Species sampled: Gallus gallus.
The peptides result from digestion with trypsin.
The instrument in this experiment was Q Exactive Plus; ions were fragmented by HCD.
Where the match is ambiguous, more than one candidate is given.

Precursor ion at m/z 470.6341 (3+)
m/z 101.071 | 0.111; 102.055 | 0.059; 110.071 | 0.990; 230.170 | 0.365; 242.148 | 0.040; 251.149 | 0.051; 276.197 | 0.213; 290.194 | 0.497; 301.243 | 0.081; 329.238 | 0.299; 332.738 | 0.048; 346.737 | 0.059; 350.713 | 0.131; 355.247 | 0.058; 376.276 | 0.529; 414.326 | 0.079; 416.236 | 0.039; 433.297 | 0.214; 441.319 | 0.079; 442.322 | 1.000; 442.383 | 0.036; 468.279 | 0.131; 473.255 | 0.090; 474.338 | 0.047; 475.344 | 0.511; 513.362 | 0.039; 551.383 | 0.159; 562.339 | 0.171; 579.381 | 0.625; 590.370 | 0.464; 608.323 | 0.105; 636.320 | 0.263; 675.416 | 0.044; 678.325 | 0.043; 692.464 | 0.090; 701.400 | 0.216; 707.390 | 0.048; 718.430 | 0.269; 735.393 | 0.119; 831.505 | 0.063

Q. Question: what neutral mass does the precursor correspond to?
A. Computed: 1408.880 Da. Method: (m/z − 1.00728) × 3.

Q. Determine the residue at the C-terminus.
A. K, that is, lysine.

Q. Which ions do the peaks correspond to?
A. 376.28: y1+, 475.34: y2+, 590.37: y3+, 718.43: y4+, 831.51: y5+, 329.24: b1+, 442.32: b2+, 579.38: b3+, 290.19: b3++, 692.46: b4+, 346.74: b4++, 468.28: b6++, 701.40: y4-NH3+, 350.71: y4-H2O++, 301.24: a1+, 414.33: a2+, 551.38: a3+, 242.15: int(LQ), 251.15: int(LH), 101.07: Imm-Q, 110.07: Imm-H, 230.17: cleaved tag

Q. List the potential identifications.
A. [TMT6plex]-VLHLQDVK[TMT6plex]
P(correct): 0.99

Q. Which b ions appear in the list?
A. b1, b2, b3, b4 and b6.